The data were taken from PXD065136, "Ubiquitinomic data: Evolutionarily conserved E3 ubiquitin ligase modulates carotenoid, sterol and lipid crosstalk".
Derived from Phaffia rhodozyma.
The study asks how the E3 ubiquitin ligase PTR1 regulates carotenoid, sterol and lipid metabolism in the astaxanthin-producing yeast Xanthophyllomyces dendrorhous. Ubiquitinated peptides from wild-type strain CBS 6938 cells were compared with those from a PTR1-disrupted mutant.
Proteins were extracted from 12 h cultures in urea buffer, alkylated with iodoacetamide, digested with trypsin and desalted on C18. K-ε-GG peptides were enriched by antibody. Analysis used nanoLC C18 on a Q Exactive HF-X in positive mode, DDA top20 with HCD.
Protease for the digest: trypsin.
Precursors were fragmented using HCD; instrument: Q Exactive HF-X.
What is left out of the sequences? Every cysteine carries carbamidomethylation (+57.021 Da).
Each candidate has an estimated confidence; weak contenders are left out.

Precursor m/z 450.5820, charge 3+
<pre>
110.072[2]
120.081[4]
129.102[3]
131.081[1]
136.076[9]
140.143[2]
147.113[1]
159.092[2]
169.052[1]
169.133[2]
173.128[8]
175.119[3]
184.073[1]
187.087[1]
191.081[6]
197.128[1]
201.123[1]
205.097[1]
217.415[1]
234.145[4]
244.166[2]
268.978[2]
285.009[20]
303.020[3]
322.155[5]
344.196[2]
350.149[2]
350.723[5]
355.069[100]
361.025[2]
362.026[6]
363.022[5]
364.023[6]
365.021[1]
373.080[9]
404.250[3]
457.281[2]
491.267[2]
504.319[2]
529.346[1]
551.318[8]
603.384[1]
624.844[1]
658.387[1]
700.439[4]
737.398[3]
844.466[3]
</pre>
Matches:
  TGPLHWELLQR (confidence 0.90)
PTMs: none; Molecular formula: C62H96N18O16; Calculated mass: 1348.7252 Da; Precursor mass error: -0.7 ppm; Backbone bonds with an ion: 6 of 10; Measured neutral mass: 1348.724 Da; Peptide ends: one end was not made by the enzyme; Stretches of unproven order: G2-L4, L8-Q10
Explained peaks:
<pre>
110.072[2] [Imm-H]
120.081[4] [none]
129.102[3] [none]
131.081[1] [a2]
136.076[9] [none]
140.143[2] [none]
147.113[1] [none]
159.092[2] [Imm-W]
169.052[1] [none]
169.133[2] [none]
173.128[8] [none]
175.119[3] [y1]
184.073[1] [none]
187.087[1] [none]
191.081[6] [none]
197.128[1] [none]
201.123[1] [none]
205.097[1] [none]
217.415[1] [none]
234.145[4] [none]
244.166[2] [none]
268.978[2] [none]
285.009[20] [none]
303.020[3] [none]
322.155[5] [none]
344.196[2] [none]
350.149[2] [none]
350.723[5] [none]
355.069[100] [none]
361.025[2] [none]
362.026[6] [none]
363.022[5] [none]
364.023[6] [none]
365.021[1] [none]
373.080[9] [none]
404.250[3] [none]
457.281[2] [none]
491.267[2] [y7(2+)]
504.319[2] [none]
529.346[1] [y4]
551.318[8] [none]
603.384[1] [none]
624.844[1] [y10(2+)]
658.387[1] [y5]
700.439[4] [none]
737.398[3] [none]
844.466[3] [y6]
</pre>